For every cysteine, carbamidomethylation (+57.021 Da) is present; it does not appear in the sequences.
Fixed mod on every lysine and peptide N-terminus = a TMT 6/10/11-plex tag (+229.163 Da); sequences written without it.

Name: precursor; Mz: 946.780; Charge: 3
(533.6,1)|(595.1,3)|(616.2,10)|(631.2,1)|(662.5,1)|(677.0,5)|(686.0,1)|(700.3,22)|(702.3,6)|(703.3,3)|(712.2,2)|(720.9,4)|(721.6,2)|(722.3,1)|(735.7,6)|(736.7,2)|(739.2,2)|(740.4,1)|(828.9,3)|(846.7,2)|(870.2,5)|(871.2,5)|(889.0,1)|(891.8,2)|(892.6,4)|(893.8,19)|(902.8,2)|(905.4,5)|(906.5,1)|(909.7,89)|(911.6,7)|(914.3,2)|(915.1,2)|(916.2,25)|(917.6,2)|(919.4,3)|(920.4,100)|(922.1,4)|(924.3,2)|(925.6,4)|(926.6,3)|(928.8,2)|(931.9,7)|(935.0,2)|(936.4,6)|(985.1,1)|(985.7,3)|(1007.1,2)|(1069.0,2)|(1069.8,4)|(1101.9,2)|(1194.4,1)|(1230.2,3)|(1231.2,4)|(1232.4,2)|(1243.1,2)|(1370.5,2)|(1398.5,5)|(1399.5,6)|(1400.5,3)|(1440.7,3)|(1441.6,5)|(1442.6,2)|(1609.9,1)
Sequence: NTWAPAPDTWAPAPDQTEQDQNR (very likely)
Formula: C120[13C]4H181N34[15N]O42 | Share of listed intensity explained: 14% | Backbone bonds with an ion: 4 of 22 | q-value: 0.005 | Taxon: Homo sapiens | Observed mass: 2837.318 Da
Assigned peaks:
ion	m/z
y10 2+	616.2
y12 2+	700.3
b4	702.3
b4 isotope	703.3
b11 2+	720.9
y16 2+	936.4
y10	1230.2
y12	1398.5
b11	1440.7

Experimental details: Taxon: Homo sapiens. Sample conditions: run type: fraction series; material: hiPSC-derived pancreatic endocrine cells and adult pancreatic islets (mixed in TMT pool); extract: basic pH reversed-phase peptide fraction. Protein digestion was performed with trypsin. How were the spectra acquired? On Orbitrap Fusion, using CID. Fragments were measured at unit resolution, so match them within 0.5 m/z.